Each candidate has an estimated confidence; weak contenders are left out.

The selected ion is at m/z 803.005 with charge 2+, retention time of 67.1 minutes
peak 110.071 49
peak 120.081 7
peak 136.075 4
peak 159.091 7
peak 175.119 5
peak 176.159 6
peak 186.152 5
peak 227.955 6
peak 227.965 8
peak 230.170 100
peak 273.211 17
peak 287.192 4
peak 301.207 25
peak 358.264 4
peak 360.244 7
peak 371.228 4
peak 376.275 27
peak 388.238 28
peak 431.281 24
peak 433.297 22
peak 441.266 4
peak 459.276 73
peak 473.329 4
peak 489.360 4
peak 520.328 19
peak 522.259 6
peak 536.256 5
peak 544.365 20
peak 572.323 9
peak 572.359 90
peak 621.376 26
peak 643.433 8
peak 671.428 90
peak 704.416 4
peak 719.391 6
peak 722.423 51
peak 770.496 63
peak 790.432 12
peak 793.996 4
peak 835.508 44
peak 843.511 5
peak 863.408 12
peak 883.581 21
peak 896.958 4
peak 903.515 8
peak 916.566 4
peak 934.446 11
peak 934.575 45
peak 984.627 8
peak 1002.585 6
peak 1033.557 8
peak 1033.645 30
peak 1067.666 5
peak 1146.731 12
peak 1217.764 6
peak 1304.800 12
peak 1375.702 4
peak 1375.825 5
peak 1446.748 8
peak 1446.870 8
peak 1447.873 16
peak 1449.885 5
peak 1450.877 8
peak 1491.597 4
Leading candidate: [TMT6plex]-ASAIVVITTSGK[TMT6plex]
Conf.: 0.99
Modified residues: a TMT 6/10/11-plex tag on the N-terminus and a TMT 6/10/11-plex tag on K12; Formula: C66[13C]8H131N15[15N]2O21; Theoretical neutral mass: 1603.9915 Da; Matched intensity: 78%; Cleavages seen: 11 of 11; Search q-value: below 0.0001; Organism: Drosophila melanogaster
Peak labels:
peak 110.071 49 [n/a]
peak 120.081 7 [n/a]
peak 136.075 4 [n/a]
peak 159.091 7 [n/a]
peak 175.119 5 [n/a]
peak 176.159 6 [n/a]
peak 186.152 5 [n/a]
peak 227.955 6 [n/a]
peak 227.965 8 [n/a]
peak 230.170 100 [cleaved tag]
peak 273.211 17 [a1]
peak 287.192 4 [n/a]
peak 301.207 25 [b1]
peak 358.264 4 [y1-H2O]
peak 360.244 7 [a2]
peak 371.228 4 [internal SAIV]
peak 376.275 27 [y1]
peak 388.238 28 [b2]
peak 431.281 24 [a3]
peak 433.297 22 [y2]
peak 441.266 4 [b3-H2O]
peak 459.276 73 [b3]
peak 473.329 4 [n/a]
peak 489.360 4 [n/a]
peak 520.328 19 [y3]
peak 522.259 6 [n/a]
peak 536.256 5 [n/a]
peak 544.365 20 [a4]
peak 572.323 9 [n/a]
peak 572.359 90 [b4]
peak 621.376 26 [y4]
peak 643.433 8 [a5]
peak 671.428 90 [b5]
peak 704.416 4 [y5-H2O]
peak 719.391 6 [n/a]
peak 722.423 51 [y5]
peak 770.496 63 [b6]
peak 790.432 12 [n/a]
peak 793.996 4 [precursor-H2O^2]
peak 835.508 44 [y6]
peak 843.511 5 [n/a]
peak 863.408 12 [n/a]
peak 883.581 21 [b7]
peak 896.958 4 [n/a]
peak 903.515 8 [n/a]
peak 916.566 4 [y7-H2O]
peak 934.446 11 [n/a]
peak 934.575 45 [y7]
peak 984.627 8 [b8]
peak 1002.585 6 [n/a]
peak 1033.557 8 [n/a]
peak 1033.645 30 [y8]
peak 1067.666 5 [b9-H2O]
peak 1146.731 12 [y9]
peak 1217.764 6 [y10]
peak 1304.800 12 [y11]
peak 1375.702 4 [n/a]
peak 1375.825 5 [n/a]
peak 1446.748 8 [n/a]
peak 1446.870 8 [n/a]
peak 1447.873 16 [n/a]
peak 1449.885 5 [n/a]
peak 1450.877 8 [n/a]
peak 1491.597 4 [n/a]

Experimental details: The sample analysed here came from Drosophila melanogaster. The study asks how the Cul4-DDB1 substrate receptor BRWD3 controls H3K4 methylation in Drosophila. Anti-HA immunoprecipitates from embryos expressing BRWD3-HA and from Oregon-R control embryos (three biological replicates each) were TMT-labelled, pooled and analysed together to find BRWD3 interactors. The sample: material: embryos; time: 18-24 h after egg laying; extract: anti-HA immunoprecipitation; mixed conditions: BRWD3-HA IP and Oregon-R control IP, 3 replicates each. The protein sample was treated with trypsin for digestion. Which instrument and fragmentation? Orbitrap Fusion and HCD.